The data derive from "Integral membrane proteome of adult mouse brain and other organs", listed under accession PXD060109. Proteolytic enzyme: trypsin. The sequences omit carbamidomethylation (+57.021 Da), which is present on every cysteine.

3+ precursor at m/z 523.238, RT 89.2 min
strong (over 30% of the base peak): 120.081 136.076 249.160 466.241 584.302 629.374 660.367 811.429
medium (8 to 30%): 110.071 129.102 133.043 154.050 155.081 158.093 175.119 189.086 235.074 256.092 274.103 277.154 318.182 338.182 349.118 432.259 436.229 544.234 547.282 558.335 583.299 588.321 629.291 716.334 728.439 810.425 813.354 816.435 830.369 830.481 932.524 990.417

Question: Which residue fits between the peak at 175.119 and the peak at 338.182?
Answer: Observed 163.063, residue mass 163.063, matched to tyrosine (Y).

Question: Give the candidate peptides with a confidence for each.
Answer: LYFGPCNSYQYR
Est. probability: 0.99

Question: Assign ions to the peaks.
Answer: immonium Y 136.076 | immonium F 120.081 | a2 249.160 | y3 466.241 | y1 175.119 | y5 716.334 | y2 338.182 | b2 277.154 | immonium C(cam) 133.043 | y6-NH3 813.354 | y7 990.417 | y1-NH3 158.093 | internal GP 155.081 | y8²⁺ 544.234
Probable co-eluting peptide: SM(ox)NIFGGFR, charge 2, m/z 522.75; its peaks: b2 235.074 | b3 349.118 | y4 436.229 | y5 583.299 | y7 810.425